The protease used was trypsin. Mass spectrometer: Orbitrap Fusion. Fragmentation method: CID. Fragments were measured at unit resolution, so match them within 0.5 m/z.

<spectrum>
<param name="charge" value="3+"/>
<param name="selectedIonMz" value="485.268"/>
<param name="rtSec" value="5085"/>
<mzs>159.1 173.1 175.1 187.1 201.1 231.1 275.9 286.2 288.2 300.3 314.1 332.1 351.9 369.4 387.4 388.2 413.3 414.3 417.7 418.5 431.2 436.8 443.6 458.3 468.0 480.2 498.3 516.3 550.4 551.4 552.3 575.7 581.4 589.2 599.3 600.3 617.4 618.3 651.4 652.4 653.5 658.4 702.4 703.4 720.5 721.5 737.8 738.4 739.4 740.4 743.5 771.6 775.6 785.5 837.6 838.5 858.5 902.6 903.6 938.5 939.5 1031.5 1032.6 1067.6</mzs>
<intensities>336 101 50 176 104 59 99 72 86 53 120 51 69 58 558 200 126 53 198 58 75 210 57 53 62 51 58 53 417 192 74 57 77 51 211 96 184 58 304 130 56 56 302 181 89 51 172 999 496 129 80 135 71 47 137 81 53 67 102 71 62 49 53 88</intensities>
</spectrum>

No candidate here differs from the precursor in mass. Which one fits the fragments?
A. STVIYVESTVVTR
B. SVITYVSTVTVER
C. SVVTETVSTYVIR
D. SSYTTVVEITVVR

The answer is C, SVVTETVSTYVIR.

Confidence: almost certain, 99%
Interpreted peaks: a2 159.1; y1 175.1; b2 187.1; y4++ 275.9; b3 286.2; y2 288.2; b6-H2O++ 300.3; y3 387.4; y3 13C 388.2; b5-H2O 498.3; b5 516.3; y4 550.4; y4 13C 551.4; b6-H2O 599.3; b6-H2O 13C 600.3; b6 617.4; b6 13C 618.3; y5 651.4; y5 13C 652.4; y6-H2O 720.5; y6 738.4; y6 13C 739.4; b8-H2O 785.5; y7 837.6; y7 13C 838.5; y8 938.5; b10 or y9 1067.6